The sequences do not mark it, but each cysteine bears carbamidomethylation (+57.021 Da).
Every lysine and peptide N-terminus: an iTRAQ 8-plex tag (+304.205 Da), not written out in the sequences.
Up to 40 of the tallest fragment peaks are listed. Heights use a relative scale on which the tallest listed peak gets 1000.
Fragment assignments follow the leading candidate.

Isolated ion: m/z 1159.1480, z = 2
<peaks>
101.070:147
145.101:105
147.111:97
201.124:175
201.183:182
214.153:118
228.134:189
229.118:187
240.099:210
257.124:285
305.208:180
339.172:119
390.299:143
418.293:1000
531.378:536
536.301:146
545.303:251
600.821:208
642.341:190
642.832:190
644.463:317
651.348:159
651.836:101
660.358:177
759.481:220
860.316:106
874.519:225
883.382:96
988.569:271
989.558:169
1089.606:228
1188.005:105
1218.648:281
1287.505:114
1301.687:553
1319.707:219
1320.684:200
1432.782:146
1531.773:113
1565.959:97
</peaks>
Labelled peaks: 101.070 imm(Q), 201.124 LD-CO internal, 228.134 VQ internal, 229.118 LD internal, 257.124 QQ internal, 390.299 a1, 418.293 b1, 531.378 b2, 644.463 b3, 759.481 b4, 874.519 b5, 988.569 b6, 1089.606 b7, 1218.648 b8, 1301.687 b9-H2O, 1319.707 b9, 1432.782 b10
Candidate: IILDDNTETIVEVQQLLG [99%]
Calculated mass: 2316.2731 Da
Precursor error: +3.6 ppm
Share of listed intensity explained: 60%
Backbone bonds with an ion: 10 of 17
Source protein: ATP synthase subunit beta, chloroplastic (atpB, A0T0D2)
Position in protein: 37-54
Species: Phaeodactylum tricornutum
Specificity: one end was not made by the enzyme

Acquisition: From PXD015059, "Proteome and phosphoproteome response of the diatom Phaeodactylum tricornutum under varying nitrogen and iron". Species: Phaeodactylum tricornutum. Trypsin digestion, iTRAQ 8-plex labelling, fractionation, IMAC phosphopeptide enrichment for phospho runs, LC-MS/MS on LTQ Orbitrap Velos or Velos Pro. Sample conditions: material: cells. Digestion: trypsin. Instrument | LTQ Orbitrap Velos.